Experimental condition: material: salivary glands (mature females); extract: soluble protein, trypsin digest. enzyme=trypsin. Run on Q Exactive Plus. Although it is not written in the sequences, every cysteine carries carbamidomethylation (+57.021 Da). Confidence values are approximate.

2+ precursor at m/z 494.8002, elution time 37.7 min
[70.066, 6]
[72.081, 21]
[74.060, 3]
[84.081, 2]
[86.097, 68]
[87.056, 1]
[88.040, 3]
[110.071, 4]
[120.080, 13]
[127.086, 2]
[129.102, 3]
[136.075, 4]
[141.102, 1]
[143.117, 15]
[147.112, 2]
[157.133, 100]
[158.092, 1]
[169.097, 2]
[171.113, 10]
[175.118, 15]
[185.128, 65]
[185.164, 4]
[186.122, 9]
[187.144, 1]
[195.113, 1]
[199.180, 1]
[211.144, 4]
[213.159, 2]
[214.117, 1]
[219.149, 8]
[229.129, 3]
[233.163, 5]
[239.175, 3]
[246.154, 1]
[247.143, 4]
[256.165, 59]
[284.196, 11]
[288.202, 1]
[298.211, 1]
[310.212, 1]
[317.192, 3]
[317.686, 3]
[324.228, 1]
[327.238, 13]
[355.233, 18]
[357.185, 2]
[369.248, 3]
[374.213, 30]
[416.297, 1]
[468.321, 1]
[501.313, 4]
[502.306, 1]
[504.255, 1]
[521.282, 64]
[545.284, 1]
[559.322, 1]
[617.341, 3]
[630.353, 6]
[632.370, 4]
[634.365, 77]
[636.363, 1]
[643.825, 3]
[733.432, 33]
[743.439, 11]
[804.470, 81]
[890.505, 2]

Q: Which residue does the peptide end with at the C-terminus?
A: It is arginine (R).

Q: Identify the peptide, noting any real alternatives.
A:
#1 AIAVLFGAAR - near certain

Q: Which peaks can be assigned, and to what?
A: y_1 = 175.118 | y_2 = 246.154 | y_3 = 317.192 | y_4 = 374.213 | y_5 = 521.282 | y_6 = 634.365 | y_6^2 = 317.686 | y_7 = 733.432 | y_8 = 804.470 | b_2 = 185.128 | b_3 = 256.165 | b_4 = 355.233 | b_5 = 468.321 | b_8 = 743.439 | y_1-NH3 = 158.092 | y_2-NH3 = 229.129 | y_4-NH3 = 357.185 | y_5-NH3 = 504.255 | y_6-NH3 = 617.341 | a_2 = 157.133 | a_4 = 327.238 | int. AV-CO = 143.117 | int. AV = 171.113 | int. VL-CO = 185.164 | int. VL = 213.159 | int. IAV = 284.196 | V immonium = 72.081 | L/I immonium = 86.097 | F immonium = 120.080

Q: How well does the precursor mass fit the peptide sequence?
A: Calc. m/z 494.8006, error -0.7 ppm.

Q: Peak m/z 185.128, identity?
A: The ion b_2 gives the peak at m/z 185.128; it corresponds to the first 2 residues (AI), charge 1+.